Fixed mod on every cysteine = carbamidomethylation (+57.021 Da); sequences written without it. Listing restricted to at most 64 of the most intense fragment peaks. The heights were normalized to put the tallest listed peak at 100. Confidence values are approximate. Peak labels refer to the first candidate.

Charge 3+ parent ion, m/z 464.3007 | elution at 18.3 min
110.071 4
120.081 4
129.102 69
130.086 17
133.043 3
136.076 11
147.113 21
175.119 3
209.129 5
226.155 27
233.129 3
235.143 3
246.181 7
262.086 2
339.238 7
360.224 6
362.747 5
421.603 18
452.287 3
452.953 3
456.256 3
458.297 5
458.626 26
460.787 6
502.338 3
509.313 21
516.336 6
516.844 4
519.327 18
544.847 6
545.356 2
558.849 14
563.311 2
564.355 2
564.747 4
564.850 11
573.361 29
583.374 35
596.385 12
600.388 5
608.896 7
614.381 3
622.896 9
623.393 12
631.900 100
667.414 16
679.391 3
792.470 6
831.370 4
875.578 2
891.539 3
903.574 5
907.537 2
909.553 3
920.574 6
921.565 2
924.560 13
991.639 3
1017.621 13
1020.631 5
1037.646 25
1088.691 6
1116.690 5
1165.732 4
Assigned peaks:
147.113	y1
246.181	y2
360.224	y3
667.414	y6
924.560	y8
1037.646	y9
519.327	y9^2+
1165.732	y10
583.374	y10^2+
631.900	y11^2+
421.603	y11^3+
226.155	b2
362.747	b6^2+
516.336	b9^2+
573.361	b10^2+
622.896	b11^2+
129.102	y1-H2O
130.086	y1-NH3
907.537	y8-NH3
623.393	y11-NH3^2+
209.129	b2-NH3
564.355	b10-H2O^2+
564.850	b10-NH3^2+
614.381	b11-NH3^2+
458.297	prec-H2O^3+
458.626	prec-NH3^3+
339.238	internal-PKI
596.385	internal-PKITR
Call: KPKITRPPINVK (prob. 0.99)
Molecular formula: C64H115N19O15 | Calculated monoisotopic mass: 1389.8820 Da | Neutral mass: 1389.880 Da

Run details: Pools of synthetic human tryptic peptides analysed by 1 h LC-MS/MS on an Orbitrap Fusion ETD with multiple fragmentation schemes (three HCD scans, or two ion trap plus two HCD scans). Conditions of this sample: run type: standard. Fragmentation was done with HCD. The sample consists of synthetic peptides.